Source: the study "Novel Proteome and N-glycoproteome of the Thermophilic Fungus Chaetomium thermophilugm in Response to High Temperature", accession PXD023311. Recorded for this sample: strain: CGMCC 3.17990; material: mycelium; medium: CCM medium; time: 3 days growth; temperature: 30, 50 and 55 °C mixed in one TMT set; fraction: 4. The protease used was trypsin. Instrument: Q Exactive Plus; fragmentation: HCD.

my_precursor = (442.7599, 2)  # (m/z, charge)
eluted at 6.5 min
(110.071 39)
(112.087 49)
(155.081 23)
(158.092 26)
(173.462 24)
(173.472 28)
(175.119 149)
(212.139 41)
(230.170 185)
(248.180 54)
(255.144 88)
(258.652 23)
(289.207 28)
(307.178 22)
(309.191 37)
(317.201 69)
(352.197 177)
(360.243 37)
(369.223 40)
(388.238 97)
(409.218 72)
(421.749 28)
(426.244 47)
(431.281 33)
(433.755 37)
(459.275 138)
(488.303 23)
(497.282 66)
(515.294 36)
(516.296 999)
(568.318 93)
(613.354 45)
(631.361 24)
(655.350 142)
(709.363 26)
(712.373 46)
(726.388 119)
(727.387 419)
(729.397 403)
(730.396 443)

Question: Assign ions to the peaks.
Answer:
- 175.119: y1
- 369.223: y3
- 426.244: y4
- 497.282: y5
- 568.318: y6
- 317.201: b1
- 388.238: b2
- 459.275: b3
- 516.296: b4
- 613.354: b5
- 158.092: y1-NH3
- 255.144: y2-NH3
- 352.197: y3-NH3
- 409.218: y4-NH3
- 289.207: a1
- 360.243: a2
- 431.281: a3
- 488.303: a4
- 433.755: precursor-H2O 2+
- 155.081: internal GP
- 112.087: Imm-R-NH3
- 230.170: cleaved tag

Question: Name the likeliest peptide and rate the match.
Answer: [+229.1629]-SAAGPPR, 99%

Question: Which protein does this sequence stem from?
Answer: t-SNARE coiled-coil homology domain-containing protein (CTHT_0011500, G0S0W7, Chaetomium thermophilum), residues 39 to 45.

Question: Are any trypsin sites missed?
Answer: None were missed.

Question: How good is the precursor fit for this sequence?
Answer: Against the calculated m/z of 442.7612, the error is -2.9 ppm.

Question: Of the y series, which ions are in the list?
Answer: y1, y3, y4, y5 and y6.